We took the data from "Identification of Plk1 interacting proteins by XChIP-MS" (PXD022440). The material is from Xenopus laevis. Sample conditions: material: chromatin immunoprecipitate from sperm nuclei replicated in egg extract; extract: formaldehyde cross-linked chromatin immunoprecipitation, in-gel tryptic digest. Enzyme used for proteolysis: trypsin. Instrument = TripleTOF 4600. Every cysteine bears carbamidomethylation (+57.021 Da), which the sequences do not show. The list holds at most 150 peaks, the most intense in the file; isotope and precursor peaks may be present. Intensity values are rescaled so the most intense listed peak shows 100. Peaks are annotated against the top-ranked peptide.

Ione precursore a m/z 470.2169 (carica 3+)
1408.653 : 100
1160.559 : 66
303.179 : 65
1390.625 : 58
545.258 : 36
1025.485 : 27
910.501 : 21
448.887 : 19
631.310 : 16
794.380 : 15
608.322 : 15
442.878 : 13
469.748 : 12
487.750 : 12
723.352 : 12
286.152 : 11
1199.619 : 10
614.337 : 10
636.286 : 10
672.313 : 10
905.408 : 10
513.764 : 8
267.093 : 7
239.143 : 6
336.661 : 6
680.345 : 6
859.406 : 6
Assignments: 286.152 y2-NH3; 303.179 y2; 448.887 parent-CH4SO³⁺; 487.750 y8²⁺; 545.258 y9²⁺; 614.337 y5; 631.310 y11²⁺; 1160.559 y10
Likeliest peptide: M(ox)TADGRM(ox)PVDQR
How sure: 99%
Calculated mass: 1407.6235 Da
Mass error: +3.8 ppm
Share of listed intensity explained: 40%
Bonds covered: 6 of 11
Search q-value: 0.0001
Observed mass: 1407.629 Da